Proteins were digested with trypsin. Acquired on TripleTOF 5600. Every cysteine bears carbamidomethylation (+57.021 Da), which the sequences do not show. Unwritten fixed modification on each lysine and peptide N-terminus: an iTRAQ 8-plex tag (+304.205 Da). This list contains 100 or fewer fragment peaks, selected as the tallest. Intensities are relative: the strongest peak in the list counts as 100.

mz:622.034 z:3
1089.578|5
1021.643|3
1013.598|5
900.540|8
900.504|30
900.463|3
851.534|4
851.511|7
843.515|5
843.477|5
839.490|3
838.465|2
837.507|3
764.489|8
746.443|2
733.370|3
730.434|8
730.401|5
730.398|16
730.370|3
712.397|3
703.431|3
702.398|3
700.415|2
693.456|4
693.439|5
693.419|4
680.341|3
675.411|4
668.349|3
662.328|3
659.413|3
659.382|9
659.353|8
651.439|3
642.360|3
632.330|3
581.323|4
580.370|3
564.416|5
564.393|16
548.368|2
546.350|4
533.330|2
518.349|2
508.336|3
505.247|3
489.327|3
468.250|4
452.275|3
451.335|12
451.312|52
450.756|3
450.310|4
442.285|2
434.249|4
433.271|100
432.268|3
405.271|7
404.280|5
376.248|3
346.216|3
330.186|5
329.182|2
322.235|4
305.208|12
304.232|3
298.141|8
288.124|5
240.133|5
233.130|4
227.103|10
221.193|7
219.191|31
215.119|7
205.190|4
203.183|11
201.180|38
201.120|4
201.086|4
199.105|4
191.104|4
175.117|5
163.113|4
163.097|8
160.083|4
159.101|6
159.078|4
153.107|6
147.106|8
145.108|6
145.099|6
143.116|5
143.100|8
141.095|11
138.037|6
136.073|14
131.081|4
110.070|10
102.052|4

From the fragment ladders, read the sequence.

Precursor m/z = 622.034, charge = 3+, neutral mass = 1863.080 Da.

Beginning at water plus a proton (19.018), read the y ions from the C-terminus:
y1 451.312: +432.294 = K(+304.21)
y2 564.393: +113.081 = L/I
y3 693.439: +129.046 = E
y4 764.489: +71.050 = A
y5 851.511: +87.022 = S
Last y -> MH+ (whole peptide): 1012.58 = an open gap

Beginning at a proton (1.007), read the b ions from the N-terminus:
b1 433.271: +432.264 = Q with the terminal +304.21
b? 730.401: +297.130 = an open gap
b? 843.477: +113.076 = L/I
b? 900.504: +57.027 = G
b? 1013.598: +113.094 = L/I

Sequence with mass gaps: Q[297.130 Da]LGLSAELK. L = Leu or Ile.

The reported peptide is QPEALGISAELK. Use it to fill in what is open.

PEA weighs 297.132, for the gap of 297.130.
Its calculated mass is 1863.093 Da, and the precursor gives 1863.080.

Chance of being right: 0.99
Annotation: [(433.271, "b1"), (451.312, "y1"), (900.504, "b6"), (564.393, "y2"), (659.382, "y10-NH3²⁺"), (298.141, "internal-PEA"), (764.489, "y4"), (405.271, "a1"), (851.511, "y5"), (730.401, "b4"), (843.477, "b5"), (1013.598, "b7"), (693.439, "y3"), (581.323, "internal-PEALGI"), (712.397, "b4-H2O"), (329.182, "internal-GISA")]